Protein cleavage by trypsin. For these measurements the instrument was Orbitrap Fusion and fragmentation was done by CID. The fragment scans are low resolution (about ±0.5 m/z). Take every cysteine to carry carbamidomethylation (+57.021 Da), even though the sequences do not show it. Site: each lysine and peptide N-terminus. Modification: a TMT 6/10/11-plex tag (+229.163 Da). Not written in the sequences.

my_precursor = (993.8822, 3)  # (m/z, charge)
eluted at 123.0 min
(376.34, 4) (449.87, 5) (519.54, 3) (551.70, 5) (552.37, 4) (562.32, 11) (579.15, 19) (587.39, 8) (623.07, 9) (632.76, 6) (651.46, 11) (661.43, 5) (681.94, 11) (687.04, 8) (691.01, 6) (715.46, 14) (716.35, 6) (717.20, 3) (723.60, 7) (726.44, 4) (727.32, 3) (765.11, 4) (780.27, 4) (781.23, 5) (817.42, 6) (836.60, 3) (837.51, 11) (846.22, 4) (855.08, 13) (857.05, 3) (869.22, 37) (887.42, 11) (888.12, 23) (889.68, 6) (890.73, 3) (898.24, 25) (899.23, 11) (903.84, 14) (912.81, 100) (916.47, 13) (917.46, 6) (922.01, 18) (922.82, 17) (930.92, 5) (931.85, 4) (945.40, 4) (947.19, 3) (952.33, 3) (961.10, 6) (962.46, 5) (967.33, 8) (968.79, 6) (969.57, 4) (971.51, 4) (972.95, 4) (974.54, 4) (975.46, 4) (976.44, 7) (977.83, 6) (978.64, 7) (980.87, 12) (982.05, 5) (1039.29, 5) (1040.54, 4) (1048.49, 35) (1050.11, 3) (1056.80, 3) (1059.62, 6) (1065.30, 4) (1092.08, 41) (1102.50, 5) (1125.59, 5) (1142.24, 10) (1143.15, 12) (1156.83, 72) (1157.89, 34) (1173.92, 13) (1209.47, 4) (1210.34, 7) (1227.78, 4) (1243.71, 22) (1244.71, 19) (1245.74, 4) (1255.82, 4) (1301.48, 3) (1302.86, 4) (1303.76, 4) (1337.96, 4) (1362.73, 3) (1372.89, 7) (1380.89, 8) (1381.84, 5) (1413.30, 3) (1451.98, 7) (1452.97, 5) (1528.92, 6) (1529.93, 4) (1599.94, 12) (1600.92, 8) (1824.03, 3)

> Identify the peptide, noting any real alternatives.
AGQMVTVWAAGAGVAHSPPSTLVWK
How sure: 99%

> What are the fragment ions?
- y1, 376.34
- y2, 562.32
- y8++, 579.15
- b11++, 651.46
- y3, 661.43
- b12++, 687.04
- b13++, 715.46
- b14++, 765.11
- b6, 817.42
- b16++, 869.22
- b17-H2O++ or y16++, 903.84
- b17++, 912.81
- b7, 916.47
- b7 isotope, 917.46
- b18++, 961.10
- y7, 1059.62
- b8, 1102.50
- y8, 1156.83
- y8 isotope, 1157.89
- b10-NH3, 1227.78
- y9, 1243.71
- b12, 1372.89
- y10, 1380.89
- y10 isotope, 1381.84
- y11, 1451.98
- y11 isotope, 1452.97
- b14, 1528.92
- b14 isotope, 1529.93
- b15, 1599.94
- b15 isotope, 1600.92
- b17, 1824.03

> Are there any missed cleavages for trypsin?
There are none.

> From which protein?
Lamin-B2 (LMNB2, Q03252), residues 525 to 549.

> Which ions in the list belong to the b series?
b6, b7, b8, b11, b12, b13, b14, b15, b16, b17 and b18.

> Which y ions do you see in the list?
y1, y2, y3, y7, y8, y9, y10 and y11.